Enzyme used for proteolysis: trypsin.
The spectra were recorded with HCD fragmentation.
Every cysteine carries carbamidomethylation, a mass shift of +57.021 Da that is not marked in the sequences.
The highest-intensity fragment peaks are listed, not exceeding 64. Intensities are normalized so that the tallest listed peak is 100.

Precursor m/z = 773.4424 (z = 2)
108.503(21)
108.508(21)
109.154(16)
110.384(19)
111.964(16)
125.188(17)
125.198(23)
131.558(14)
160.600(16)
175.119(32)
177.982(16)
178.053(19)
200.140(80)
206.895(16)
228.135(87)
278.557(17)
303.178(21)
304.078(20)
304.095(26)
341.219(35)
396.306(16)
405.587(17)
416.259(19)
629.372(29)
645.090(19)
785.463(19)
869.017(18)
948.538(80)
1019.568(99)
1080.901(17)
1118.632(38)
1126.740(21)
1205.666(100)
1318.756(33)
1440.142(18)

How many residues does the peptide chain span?
A total of 14 residues.

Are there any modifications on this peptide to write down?
Yes, report formylation on K8.

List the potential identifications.
NLLSVAYK(fo)NVIGAR
Probability: 0.90

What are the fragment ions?
y1	175.119
a2	200.140
b2	228.135
y3	303.178
b3	341.219
y4	416.259
y6	629.372
y7	785.463
y9	1019.568
y10	1118.632
y11	1205.666
y12	1318.756